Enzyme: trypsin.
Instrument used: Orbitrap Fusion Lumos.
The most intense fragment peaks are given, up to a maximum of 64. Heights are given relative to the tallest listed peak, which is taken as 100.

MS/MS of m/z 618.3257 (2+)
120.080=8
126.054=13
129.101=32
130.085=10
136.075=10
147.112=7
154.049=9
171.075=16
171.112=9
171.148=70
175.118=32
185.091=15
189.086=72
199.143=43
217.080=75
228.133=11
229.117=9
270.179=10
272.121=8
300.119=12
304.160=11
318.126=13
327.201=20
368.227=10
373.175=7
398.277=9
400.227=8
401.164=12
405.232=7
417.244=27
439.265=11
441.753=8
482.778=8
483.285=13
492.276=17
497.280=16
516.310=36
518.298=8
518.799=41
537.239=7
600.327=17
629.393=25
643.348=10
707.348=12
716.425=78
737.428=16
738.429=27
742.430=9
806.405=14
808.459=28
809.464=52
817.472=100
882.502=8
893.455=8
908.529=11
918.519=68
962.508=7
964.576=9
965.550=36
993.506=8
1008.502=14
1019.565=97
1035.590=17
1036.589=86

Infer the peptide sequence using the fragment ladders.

Given a precursor m/z of 618.3257 and a charge of 2+, the neutral mass equals 1234.637 Da.

y series (read from the C-terminus; start 19.018, water plus a proton):
y1 175.118: +156.100 = R
y2 304.160: +129.042 = E
y3 417.244: +113.084 = L/I
y4 516.310: +99.066 = V
y5 629.393: +113.083 = L/I
y6 716.425: +87.032 = S
y7 817.472: +101.047 = T
y8 918.519: +101.047 = T
y9 1019.565: +101.046 = T
MH+ - last y ion: 216.08 = a gap that may be D + T, or E + S (this step gives no order)

b fragments, read from the N-terminus, starting with one proton (1.007):
b2 217.080: +216.073 = a gap that may be D + T, or E + S (this step gives no order)
b3 318.126: +101.046 = T

These steps get as far as {216.073}TTTSLVLER, leaving the gaps open. Mass does not tell L from I, so L stands for either.

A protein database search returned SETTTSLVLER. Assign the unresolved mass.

216.073 Da is SE, whose residues add up to 216.075.
Total: 1234.640 Da calculated, 1234.637 Da from the precursor.

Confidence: confident, 99%
Peak identities: y1 = 175.118, y2 = 304.160, y3 = 417.244, y4 = 516.310, y5 = 629.393, y6 = 716.425, y7 = 817.472, y8 = 918.519, y9 = 1019.565, b2 = 217.080, b3 = 318.126, b3-H2O = 300.119, b4-H2O = 401.164, a2 = 189.086